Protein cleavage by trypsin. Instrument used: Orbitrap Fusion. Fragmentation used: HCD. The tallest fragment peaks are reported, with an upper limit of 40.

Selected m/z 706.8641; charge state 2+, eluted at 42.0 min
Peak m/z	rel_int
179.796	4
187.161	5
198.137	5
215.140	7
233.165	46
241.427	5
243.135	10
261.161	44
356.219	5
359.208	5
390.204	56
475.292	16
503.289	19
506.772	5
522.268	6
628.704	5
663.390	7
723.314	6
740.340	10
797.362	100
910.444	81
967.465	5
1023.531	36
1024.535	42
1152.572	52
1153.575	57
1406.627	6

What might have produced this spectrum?
FLEIIGW[Dioxidation]YSPR, high, 90%

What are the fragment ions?
797.36 = y6 | 910.44 = y7 | 1153.58 = y9 13C | 390.20 = b3 | 1152.57 = y9 | 233.17 = a2 | 261.16 = b2 | 1024.54 = y8 13C | 1023.53 = y8 | 503.29 = b4 | 475.29 = a4 | 243.14 = int LE | 740.34 = y5 | 215.14 = int LE-CO | 522.27 = y4 | 723.31 = y5-NH3 | 359.21 = y3 | 356.22 = int LEI